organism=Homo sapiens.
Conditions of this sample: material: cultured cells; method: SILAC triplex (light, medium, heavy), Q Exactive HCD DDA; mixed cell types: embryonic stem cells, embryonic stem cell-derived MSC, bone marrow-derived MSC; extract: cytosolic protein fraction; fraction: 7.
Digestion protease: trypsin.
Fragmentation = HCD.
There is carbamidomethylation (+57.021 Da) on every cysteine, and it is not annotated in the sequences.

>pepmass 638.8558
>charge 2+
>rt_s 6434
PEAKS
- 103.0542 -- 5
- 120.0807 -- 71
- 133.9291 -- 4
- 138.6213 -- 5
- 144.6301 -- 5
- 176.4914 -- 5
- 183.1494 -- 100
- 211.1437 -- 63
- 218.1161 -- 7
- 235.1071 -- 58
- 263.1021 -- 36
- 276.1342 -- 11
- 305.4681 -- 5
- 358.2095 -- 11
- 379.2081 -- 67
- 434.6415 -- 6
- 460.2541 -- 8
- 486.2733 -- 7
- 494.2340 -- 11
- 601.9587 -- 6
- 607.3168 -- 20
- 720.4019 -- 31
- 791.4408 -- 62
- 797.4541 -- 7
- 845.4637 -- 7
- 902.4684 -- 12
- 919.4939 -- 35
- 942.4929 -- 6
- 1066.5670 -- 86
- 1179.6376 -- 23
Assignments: 379.2081: y3 +GFR, 494.2340: y4 +D, 607.3168: y5 +I, 720.4019: y6 +L, 791.4408: y7 +A, 919.4939: y8 +Q, 460.2541: y8^2, 1066.5670: y9 +F, 1179.6376: y10 +L, 211.1437: b2 +PL, 358.2095: b3 +F, 486.2733: b4 +Q, 902.4684: y8-NH3, 183.1494: a2, 276.1342: int. FQ, 120.0807: imm F
Interpretation: PLFQALIDGFR
P(correct): 99%
Alternatives: none
PTMs: none; Elemental formula: C61H93N15O15; Intensity explained: 79%; Bond coverage: 8 of 10; Source protein: E3 ubiquitin-protein ligase CBL (CBL, P22681); Location: 323-333; Species: Homo sapiens; Residues the ladder does not order: G9-R11